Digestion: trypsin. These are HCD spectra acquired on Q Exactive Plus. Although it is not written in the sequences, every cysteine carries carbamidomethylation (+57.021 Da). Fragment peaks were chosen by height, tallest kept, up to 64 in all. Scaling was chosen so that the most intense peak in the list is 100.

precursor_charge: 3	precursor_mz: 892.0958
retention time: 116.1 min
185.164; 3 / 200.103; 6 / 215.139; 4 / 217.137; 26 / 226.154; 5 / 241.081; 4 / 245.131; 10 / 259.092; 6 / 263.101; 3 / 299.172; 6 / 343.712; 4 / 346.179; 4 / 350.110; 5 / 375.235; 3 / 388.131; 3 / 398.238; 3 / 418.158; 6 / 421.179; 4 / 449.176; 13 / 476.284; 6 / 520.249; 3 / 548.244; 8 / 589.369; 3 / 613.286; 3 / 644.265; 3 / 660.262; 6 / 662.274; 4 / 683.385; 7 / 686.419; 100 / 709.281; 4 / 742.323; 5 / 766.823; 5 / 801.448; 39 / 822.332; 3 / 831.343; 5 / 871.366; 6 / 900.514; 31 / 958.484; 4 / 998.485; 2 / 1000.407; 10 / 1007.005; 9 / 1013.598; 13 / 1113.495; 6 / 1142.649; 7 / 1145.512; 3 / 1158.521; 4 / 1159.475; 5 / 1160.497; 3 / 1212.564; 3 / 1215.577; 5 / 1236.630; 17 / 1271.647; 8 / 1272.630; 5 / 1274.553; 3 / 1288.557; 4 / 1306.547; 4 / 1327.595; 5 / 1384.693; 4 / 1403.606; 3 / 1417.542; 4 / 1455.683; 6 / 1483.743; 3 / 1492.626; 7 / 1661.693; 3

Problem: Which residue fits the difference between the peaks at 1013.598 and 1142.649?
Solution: Measured gap 129.051 versus residue mass 129.043: a match to glutamate (E).

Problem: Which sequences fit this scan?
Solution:
- MLTGSGDPKEEEEEELVDPLTTVR (confidence 0.99)

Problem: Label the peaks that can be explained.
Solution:
* 215.139 = int. LT
* 217.137 = a2
* 226.154 = int. PK
* 241.081 = int. EE-18
* 245.131 = b2
* 259.092 = int. EE
* 343.712 = y6^2+
* 346.179 = b3
* 375.235 = y3
* 476.284 = y4
* 589.369 = y5
* 613.286 = int. PKEEE
* 644.265 = b7-18
* 662.274 = b7
* 686.419 = y6
* 742.323 = int. PKEEEE
* 766.823 = b14^2+
* 801.448 = y7
* 822.332 = b15-18^2+
* 831.343 = b15^2+
* 900.514 = y8
* 958.484 = y16^2+
* 998.485 = y17-17^2+
* 1007.005 = y17^2+
* 1013.598 = y9
* 1142.649 = y10
* 1145.512 = b11
* 1215.577 = y22^2+
* 1274.553 = b12
* 1403.606 = b13
* 1661.693 = b15

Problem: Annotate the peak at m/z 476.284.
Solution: Peak m/z 476.284 -> y4: the last 4 residues (TTVR), charge 1+.

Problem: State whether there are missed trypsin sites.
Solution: 1 found, after K9.